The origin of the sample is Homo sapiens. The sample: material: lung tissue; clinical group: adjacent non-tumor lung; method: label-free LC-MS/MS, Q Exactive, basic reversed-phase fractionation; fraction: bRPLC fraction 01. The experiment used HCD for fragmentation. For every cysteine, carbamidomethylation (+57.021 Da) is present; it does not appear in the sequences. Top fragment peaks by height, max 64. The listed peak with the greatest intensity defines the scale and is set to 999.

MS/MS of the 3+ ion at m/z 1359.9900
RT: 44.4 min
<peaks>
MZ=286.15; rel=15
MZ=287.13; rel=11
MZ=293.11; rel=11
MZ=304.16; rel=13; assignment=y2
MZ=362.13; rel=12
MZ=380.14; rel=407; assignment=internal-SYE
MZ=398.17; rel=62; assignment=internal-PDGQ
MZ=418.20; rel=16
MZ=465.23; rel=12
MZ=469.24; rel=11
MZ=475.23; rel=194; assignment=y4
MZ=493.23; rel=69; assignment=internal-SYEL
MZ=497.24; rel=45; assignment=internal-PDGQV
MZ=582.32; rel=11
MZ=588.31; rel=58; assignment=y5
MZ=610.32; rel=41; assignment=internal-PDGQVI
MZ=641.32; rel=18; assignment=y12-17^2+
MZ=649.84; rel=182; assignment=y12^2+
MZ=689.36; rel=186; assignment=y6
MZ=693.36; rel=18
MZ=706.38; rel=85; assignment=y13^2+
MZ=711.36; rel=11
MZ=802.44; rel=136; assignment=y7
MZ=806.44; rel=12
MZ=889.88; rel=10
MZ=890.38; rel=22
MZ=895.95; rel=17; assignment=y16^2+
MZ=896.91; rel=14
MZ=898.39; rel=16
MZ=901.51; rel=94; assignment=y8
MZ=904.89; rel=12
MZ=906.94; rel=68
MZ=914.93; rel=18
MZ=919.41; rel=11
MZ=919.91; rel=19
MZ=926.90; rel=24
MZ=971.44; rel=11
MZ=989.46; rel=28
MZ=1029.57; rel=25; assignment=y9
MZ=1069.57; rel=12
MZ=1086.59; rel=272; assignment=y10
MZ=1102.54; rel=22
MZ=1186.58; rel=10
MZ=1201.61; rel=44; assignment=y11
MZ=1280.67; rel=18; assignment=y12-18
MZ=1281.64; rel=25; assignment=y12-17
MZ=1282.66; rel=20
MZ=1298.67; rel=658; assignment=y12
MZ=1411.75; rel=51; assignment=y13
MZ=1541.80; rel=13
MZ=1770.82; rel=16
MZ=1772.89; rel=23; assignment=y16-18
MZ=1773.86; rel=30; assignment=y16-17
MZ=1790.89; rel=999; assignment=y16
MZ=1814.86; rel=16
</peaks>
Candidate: YVALDFEQEMATVASSSSLEKSYELPDGQVITIGNER isolated at M+1
Conf.: about even
Alternatives: YVALDFEQ(deam)EMATVASSSSLEKSYELPDGQVITIGNER - less likely
Either deamidation, or the instrument picked a heavier isotope.
Organism: Homo sapiens
Observed mass: 4076.948 Da (M+1 peak)